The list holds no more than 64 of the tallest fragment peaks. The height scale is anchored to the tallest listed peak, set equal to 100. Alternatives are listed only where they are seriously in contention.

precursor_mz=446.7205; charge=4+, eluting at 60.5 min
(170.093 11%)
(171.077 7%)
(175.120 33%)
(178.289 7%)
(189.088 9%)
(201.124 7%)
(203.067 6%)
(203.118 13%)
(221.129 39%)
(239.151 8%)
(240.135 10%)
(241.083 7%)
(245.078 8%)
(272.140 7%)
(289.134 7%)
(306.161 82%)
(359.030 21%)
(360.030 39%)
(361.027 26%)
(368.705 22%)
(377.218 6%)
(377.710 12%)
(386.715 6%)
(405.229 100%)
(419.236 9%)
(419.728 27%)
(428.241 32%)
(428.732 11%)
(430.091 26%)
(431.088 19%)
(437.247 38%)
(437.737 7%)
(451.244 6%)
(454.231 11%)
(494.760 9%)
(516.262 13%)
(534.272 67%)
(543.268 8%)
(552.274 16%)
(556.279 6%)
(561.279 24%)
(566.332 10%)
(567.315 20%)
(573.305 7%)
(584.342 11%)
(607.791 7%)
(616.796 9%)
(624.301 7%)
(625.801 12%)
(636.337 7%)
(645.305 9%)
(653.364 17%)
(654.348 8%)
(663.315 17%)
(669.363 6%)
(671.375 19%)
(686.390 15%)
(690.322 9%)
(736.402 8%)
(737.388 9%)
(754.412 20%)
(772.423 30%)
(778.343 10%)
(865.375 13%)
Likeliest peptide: QKVDLSTFSDEEVMR
Chance of being right: 0.99
Other possibilities: none in contention
PTMs: none
Elemental formula: C75H122N20O28S
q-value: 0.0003
Source protein: DNA-directed RNA polymerase subunit beta (rpoB, P0A8V4)
Organism: Escherichia coli
Measured neutral mass: 1782.853 Da
Explained peaks: 171.08 -> internal-ST-H2O, 175.12 -> y1, 189.09 -> internal-ST, 201.12 -> internal-LS, 203.07 -> internal-SD, 203.12 -> y3^2+, 239.15 -> b2-H2O, 240.14 -> b2-NH3, 245.08 -> internal-DE, 289.13 -> y2-NH3, 306.16 -> y2, 377.71 -> b7-H2O^2+, 386.72 -> b7^2+, 405.23 -> y3, 451.24 -> b8-H2O^2+, 454.23 -> b4-NH3, 494.76 -> b9-H2O^2+, 516.26 -> y4-H2O, 534.27 -> y4, 552.27 -> b10-H2O^2+, 561.28 -> b10^2+, 566.33 -> b5-H2O, 567.32 -> b5-NH3, 584.34 -> b5, 616.80 -> b11-H2O^2+, 625.80 -> b11^2+, 645.31 -> y5-H2O, 653.36 -> b6-H2O, 654.35 -> b6-NH3, 663.32 -> y5, 671.38 -> b6, 690.32 -> b12^2+, 754.41 -> b7-H2O, 772.42 -> b7, 778.34 -> y6, 865.38 -> y7

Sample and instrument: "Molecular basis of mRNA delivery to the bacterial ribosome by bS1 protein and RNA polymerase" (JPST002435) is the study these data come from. Biological source: Escherichia coli. Recorded for this sample: fraction: peptide SEC fraction 10. The enzyme used for digestion was trypsin. Setup: Orbitrap Fusion Lumos, HCD.